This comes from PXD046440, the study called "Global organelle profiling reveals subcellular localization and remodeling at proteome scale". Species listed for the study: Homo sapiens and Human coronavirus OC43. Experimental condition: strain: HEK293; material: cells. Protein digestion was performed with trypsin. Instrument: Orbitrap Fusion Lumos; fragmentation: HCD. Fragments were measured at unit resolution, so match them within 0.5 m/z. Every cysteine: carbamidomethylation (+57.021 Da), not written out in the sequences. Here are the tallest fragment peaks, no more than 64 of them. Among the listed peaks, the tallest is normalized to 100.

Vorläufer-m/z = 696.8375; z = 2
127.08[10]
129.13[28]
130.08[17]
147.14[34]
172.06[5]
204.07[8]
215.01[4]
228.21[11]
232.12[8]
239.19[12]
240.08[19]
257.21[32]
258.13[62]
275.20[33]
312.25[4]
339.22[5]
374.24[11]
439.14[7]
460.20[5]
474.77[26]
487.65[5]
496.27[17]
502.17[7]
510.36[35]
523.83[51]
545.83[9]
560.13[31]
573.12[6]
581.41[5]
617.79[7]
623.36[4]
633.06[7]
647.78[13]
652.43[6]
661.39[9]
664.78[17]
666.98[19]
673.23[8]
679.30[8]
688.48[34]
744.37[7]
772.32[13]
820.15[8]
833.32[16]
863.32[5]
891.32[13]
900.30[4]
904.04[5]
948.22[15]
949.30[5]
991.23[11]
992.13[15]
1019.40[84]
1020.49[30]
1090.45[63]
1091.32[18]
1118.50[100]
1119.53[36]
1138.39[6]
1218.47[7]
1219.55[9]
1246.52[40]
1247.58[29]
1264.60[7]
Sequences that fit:
1) ACDGRPYAGAVQK (99%)
Calculated monoisotopic mass: 1391.6616 Da
Precursor mass error: -0.8 ppm
Intensity explained: 66%
Matched peaks: 129.13 (y1-H2O), 147.14 (y1), 204.07 (a2), 215.01 (b2-NH3), 232.12 (b2), 257.21 (y2-H2O), 258.13 (y2-NH3), 275.20 (y2), 374.24 (y3), 474.77 (b9 2+), 502.17 (y5), 510.36 (b10 2+), 523.83 (y10 2+), 560.13 (b5), 581.41 (y11 2+), 652.43 (y12-H2O 2+), 661.39 (y12 2+), 820.15 (b7), 833.32 (y8), 863.32 (a8), 891.32 (b8), 948.22 (b9), 949.30 (b9 isotope), 1019.40 (b10), 1020.49 (b10 isotope), 1118.50 (b11), 1119.53 (b11 isotope), 1218.47 (a12), 1246.52 (b12), 1247.58 (b12 isotope)